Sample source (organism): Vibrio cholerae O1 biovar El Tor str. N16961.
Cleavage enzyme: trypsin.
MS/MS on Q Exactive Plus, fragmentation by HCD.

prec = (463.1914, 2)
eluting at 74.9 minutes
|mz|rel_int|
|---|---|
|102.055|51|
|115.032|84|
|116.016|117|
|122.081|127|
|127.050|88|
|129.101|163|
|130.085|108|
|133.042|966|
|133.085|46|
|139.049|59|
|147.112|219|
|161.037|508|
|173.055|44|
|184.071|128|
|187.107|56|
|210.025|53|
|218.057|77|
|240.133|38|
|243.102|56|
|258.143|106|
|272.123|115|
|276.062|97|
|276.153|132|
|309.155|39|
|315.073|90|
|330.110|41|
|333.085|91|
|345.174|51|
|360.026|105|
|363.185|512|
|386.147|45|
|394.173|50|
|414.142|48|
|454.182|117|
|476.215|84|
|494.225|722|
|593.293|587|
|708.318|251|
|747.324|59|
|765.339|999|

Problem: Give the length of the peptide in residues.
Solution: The peptide is 8 residues long.

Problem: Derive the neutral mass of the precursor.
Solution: It is 924.368 Da, since (m/z − 1.00728) × 2 gives that value.

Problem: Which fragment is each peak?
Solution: 147.112 y1 +K, 276.153 y2 +E, 363.185 y3 +S, 494.225 y4 +M, 593.293 y5 +V, 708.318 y6 +D, 765.339 y7 +G, 218.057 b2 +C(+57.02)G, 333.085 b3 +D, 129.101 y1-H2O, 130.085 y1-NH3, 258.143 y2-H2O, 345.174 y3-H2O, 476.215 y4-H2O, 747.324 y7-H2O, 315.073 b3-H2O, 414.142 b4-H2O, 133.042 a1, 454.182 parent-H2O++, 173.055 int GD, 272.123 int GDV, 102.055 imm. E

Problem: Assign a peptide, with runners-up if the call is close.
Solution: C(+57.02)GDVMSEK
Conf.: 99%
Other candidates: none found

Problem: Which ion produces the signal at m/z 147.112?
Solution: The ion observed at m/z 147.112 is y1. It represents the last residue (K), charge 1+.